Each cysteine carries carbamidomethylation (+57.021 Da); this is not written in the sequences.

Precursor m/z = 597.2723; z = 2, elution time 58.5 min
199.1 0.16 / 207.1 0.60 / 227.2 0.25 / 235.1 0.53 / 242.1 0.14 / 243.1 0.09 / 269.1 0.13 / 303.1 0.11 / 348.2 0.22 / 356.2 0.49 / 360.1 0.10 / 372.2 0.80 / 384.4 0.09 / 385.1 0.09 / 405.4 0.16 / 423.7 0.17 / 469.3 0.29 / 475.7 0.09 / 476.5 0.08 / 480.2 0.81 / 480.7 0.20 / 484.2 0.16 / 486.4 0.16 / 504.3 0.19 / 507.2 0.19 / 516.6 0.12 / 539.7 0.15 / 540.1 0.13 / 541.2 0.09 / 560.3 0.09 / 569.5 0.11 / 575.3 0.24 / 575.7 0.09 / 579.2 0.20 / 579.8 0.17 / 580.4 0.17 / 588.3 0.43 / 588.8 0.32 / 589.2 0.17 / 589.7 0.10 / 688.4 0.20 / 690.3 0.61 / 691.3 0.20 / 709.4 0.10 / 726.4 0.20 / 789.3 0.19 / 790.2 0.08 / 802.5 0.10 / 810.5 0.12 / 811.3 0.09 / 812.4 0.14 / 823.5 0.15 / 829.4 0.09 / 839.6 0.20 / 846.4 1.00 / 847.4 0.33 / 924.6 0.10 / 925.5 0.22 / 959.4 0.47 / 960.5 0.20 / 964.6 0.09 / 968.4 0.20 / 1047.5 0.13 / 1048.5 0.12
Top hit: SFLGVDCMHK (0.99)
PTMs: only the fixed ones
Molecular formula: C51H80N14O15S2
Backbone bonds with an ion: 6 of 9
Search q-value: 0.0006
Taxon: Prymnesium parvum
Measured neutral mass: 1192.530 Da
Annotated peaks: 575.3 -> y_4, 690.3 -> y_5, 789.3 -> y_6, 846.4 -> y_7, 423.7 -> y_7^2, 959.4 -> y_8, 480.2 -> y_8^2, 235.1 -> b_2, 348.2 -> b_3, 405.4 -> b_4, 504.3 -> b_5, 1047.5 -> b_9, 207.1 -> a_2, 588.3 -> prec-H2O^2, 691.3 -> y_5 13C, 790.2 -> y_6 13C, 847.4 -> y_7 13C, 960.5 -> y_8 13C

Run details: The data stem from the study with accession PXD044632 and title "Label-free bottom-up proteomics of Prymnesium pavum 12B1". Sampled organism(s): Prymnesium parvum. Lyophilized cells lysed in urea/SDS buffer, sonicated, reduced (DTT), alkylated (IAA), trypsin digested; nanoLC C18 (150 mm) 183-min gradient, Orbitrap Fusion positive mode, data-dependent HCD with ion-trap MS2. Sample details: strain: 12B1; material: lyophilized cell pellet; extract: tryptic peptides (urea/SDS lysate). Digest: trypsin. The mass spectrometer used was Orbitrap Fusion, with CID as the fragmentation method. Fragment masses are of low resolution, good to about 0.5 m/z.